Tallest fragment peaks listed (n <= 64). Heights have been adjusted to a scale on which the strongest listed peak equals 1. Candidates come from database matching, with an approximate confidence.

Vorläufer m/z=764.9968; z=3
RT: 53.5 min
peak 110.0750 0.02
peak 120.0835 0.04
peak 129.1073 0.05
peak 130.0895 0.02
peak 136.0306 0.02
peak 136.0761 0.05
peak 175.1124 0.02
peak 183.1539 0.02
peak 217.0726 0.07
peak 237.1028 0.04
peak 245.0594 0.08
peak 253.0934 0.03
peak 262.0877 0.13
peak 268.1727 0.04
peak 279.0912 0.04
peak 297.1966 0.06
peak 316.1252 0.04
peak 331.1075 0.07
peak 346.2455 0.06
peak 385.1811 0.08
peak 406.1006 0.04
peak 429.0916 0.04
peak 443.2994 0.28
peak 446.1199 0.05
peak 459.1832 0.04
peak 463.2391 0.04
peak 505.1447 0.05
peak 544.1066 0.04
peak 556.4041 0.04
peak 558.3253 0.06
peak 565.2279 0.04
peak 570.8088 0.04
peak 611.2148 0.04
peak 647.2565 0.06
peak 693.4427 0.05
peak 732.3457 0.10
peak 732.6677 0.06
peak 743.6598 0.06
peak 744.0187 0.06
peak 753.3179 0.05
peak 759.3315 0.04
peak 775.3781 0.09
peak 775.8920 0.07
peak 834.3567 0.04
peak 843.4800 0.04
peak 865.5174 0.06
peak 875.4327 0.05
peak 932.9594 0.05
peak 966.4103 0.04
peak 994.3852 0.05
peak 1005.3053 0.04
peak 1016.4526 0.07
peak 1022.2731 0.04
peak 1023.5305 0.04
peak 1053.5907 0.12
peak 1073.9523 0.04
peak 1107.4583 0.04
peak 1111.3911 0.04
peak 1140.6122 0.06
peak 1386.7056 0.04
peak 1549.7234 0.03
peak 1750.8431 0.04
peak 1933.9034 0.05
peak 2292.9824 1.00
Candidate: M(ox)NS(ph)DSIYDMSGMTAHLPAKK
Reliability: secure
Chemical formula: C92H150N25O35PS3; Calculated monoisotopic mass: 2291.9626 Da; Precursor mass error: +2.6 ppm; Matched intensity: 63%; Bonds covered: 12 of 19; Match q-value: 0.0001; Precursor neutral mass: 2291.969 Da; Order not fixed by the main ion series: M1-N2, S5-I6, D8-M9, G11-M12, T13-A14, H15-L16, A18-K19
Peaks accounted for: 346.2455 -> y3, 443.2994 -> y4, 693.4427 -> y6, 865.5174 -> y8, 1053.5907 -> y10, 1140.6122 -> y11, 570.8088 -> y11++, 1386.7056 -> y13, 1549.7234 -> y14, 775.3781 -> y14++, 875.4327 -> y16++, 932.9594 -> y17++, 1016.4526 -> y18++, 262.0877 -> b2, 429.0916 -> b3, 544.1066 -> b4, 1073.9523 -> b19++, 1933.9034 -> y18-H3PO4, 245.0594 -> b2-NH3, 331.1075 -> b3-H3PO4, 1005.3053 -> b8-NH3, 732.3457 -> prec-H3PO4+++, 743.6598 -> prec-CH4SO+++, 759.3315 -> prec-NH3+++, 2292.9824 -> prec, 136.0761 -> imm(Y)

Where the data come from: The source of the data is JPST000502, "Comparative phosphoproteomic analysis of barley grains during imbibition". Conditions of this sample: organism: Hordeum vulgare; strain: Golden Promise; material: embryo; extract: phosphopeptide enrichment (HAMMOC, titania). Digestion of the proteins employed trypsin. Measured on TripleTOF 5600.